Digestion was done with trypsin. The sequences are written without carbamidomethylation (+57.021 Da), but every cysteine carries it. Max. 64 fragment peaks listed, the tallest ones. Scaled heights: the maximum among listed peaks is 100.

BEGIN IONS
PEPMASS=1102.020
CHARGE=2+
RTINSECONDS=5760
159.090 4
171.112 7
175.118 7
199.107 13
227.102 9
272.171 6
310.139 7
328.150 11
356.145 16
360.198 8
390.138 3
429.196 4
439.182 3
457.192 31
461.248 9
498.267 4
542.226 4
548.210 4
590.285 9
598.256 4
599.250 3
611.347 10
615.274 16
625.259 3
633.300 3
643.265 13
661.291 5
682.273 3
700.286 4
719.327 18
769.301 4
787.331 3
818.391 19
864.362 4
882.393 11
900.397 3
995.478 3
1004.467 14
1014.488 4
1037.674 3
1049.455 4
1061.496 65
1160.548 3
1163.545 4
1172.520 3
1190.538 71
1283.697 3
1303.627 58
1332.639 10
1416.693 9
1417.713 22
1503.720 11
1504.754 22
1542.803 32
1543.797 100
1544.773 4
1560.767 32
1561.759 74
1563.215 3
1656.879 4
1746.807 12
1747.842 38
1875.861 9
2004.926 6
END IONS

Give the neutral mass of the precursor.
Result 2202.025 Da; calc: (m/z − 1.00728) × 2.

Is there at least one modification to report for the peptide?
No.

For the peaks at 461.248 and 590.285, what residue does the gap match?
The spacing of 129.037 matches glutamate (E), whose residue mass is 129.043.

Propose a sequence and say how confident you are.
TPEEWGSLIEGWVEETGQR - 0.99

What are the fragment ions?
  175.118 y1
  360.198 y3
  461.248 y4
  590.285 y5
  719.327 y6
  818.391 y7
  1004.467 y8
  1061.496 y9
  1190.538 y10
  1303.627 y11
  1416.693 y12
  1503.720 y13
  1560.767 y14
  1875.861 y16
  2004.926 y17
  199.107 b2
  328.150 b3
  457.192 b4
  643.265 b5
  700.286 b6
  787.331 b7
  900.397 b8
  1172.520 y10-H2O
  310.139 b3-H2O
  439.182 b4-H2O
  625.259 b5-H2O
  682.273 b6-H2O
  769.301 b7-H2O
  882.393 b8-H2O
  995.478 b9-H2O
  171.112 a2
  429.196 a4
  615.274 a5
  227.102 int. PE
  356.145 int. PEE
  542.226 int. PEEW
  159.090 W immonium

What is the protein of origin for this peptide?
ESCRT-II complex subunit VPS25 (SMACR_06323, A0A8S9A217), residues 160 to 178.

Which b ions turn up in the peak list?
b2, b3, b4, b5, b6, b7 and b8.